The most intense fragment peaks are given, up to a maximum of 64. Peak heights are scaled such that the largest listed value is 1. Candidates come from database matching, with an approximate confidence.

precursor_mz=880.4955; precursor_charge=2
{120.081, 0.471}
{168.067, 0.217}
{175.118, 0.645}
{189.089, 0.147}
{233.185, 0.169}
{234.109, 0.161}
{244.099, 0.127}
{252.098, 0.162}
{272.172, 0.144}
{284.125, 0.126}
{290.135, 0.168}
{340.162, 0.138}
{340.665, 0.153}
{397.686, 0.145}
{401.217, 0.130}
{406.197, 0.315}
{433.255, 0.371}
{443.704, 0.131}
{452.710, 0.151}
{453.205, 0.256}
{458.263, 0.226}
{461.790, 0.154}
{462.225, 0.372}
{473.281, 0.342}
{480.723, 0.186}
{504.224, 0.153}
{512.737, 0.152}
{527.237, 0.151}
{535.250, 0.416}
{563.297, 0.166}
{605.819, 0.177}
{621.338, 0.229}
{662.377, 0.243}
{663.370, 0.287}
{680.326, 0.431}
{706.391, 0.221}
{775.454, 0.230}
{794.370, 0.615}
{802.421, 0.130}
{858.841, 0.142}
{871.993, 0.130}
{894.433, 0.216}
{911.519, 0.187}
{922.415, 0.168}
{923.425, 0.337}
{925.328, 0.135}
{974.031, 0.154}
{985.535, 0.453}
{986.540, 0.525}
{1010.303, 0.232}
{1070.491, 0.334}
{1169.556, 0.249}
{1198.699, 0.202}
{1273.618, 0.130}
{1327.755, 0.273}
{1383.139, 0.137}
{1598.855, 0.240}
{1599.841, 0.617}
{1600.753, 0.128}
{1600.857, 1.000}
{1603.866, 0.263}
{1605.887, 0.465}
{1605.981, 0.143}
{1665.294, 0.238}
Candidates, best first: {"(tmtpro)-EEVLALQAEVAQR": "fairly high, 90%"}
Modifications: a TMTpro tag on the N-terminus | Theoretical neutral mass: 1758.9801 Da | Cleavages seen: 6 of 12 | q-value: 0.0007 | Organism: Homo sapiens | Observed mass: 1758.976 Da | Order not shown by the fragments: E1-E2, A5-L6, Q7-E9, V10-Q12
Matched peaks: y1+ 175.118; y4+ 473.281; y7++ 401.217; y9+ 985.535; b2+ 563.297; b3+ 662.377; b4+ 775.454; precursor-NH3++ 871.993; y9+ isotope 986.540

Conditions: Sampled organism(s): Homo sapiens. Sample conditions: run type: fraction series; material: spinal cord tissue; extract: high-pH reversed-phase peptide fraction; fraction: 56. Enzymatic digestion was performed using trypsin. Instrument and fragmentation method: Orbitrap Astral, HCD.